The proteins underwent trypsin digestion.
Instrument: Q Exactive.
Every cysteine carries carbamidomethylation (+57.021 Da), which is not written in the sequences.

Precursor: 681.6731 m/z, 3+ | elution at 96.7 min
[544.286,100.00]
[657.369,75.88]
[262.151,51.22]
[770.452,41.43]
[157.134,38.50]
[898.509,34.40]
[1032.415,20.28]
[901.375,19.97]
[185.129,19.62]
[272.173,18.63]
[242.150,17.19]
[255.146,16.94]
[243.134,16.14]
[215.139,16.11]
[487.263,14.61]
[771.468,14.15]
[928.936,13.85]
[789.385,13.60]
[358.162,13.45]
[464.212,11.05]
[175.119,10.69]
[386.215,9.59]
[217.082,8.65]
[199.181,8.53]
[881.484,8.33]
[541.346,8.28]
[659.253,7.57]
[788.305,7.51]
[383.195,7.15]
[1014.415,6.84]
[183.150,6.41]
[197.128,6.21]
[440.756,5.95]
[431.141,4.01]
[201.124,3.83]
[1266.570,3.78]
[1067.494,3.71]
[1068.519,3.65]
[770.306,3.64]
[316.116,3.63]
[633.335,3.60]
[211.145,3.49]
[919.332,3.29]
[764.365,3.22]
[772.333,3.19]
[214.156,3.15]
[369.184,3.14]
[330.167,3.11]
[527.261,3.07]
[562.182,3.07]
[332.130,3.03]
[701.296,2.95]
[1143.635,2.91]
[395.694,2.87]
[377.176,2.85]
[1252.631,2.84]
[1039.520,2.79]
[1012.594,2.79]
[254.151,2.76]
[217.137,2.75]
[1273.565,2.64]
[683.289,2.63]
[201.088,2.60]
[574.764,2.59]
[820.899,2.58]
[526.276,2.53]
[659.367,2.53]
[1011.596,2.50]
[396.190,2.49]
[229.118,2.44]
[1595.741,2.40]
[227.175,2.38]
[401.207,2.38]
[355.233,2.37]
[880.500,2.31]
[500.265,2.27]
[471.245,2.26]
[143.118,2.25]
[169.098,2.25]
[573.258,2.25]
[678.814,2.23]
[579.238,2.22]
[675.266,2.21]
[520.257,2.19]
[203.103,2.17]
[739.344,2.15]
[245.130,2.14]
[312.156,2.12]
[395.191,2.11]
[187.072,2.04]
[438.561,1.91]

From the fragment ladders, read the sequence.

From precursor m/z 681.6731 and charge 3+, the neutral mass comes to 2041.997 Da.

The y series is read from the C-terminus and starts from water plus a proton (19.018):
y1 175.119: +156.101 = R
y2 272.173: +97.054 = P
y3 386.215: +114.042 = N
y4 487.263: +101.048 = T
y5 544.286: +57.023 = G
y6 657.369: +113.083 = L/I
y7 770.452: +113.083 = L/I
y8 898.509: +128.057 = Q
y9 1011.596: +113.087 = L/I
From the last y ion up to MH+: 1031.41 = a gap, not read here

b series, read from the N-terminus, beginning at a proton (1.007):
b2 243.134: +242.127 = a gap (could be E + L/I, or K + N, in either order)
b3 358.162: +115.028 = D
b4 471.245: +113.083 = L/I
b6 701.296: +230.051 = a gap consistent with D + D
b7 772.333: +71.037 = A
b8 901.375: +129.042 = E
b9 1032.415: +131.040 = M
b11 1273.565: +241.150 = a gap (could be L/I + Q, in either order)

Partial sequence: <242.127>DL<230.051>AEMLQLLGTNPR. Any L could be I.

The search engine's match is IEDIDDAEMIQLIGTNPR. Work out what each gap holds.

- IE: calculated 242.127, observed 242.127
- DD: calculated 230.054, observed 230.051
Total: 2041.999 Da calculated, 2041.997 Da from the precursor.

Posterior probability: 0.99
Assignments:
ion	m/z
y5	544.286
y6	657.369
y7	770.452
y8	898.509
b9	1032.415
b8	901.375
y2	272.173
int IQ	242.150
y2-NH3	255.146
b2	243.134
a2	215.139
y4	487.263
b3	358.162
y1	175.119
y3	386.215
int LI-CO	199.181
y8-NH3	881.484
b9-H2O	1014.415
y8-H2O^2	440.756
int DDAE	431.141
int DI-CO	201.124
int DAE	316.116
b7	772.333
int IQ-CO	214.156
y3-NH3	369.184
a3	330.167
y5-NH3	527.261
int AEM	332.130
b6	701.296
y9 isotope	1012.594
int MI-CO	217.137
b11	1273.565
b6-H2O	683.289
int AE	201.088
y5-H2O	526.276
y9	1011.596
int DI	229.118
int LI	227.175
int IQL	355.233
y8-H2O	880.500
b4	471.245
int MI	245.130
int DA	187.072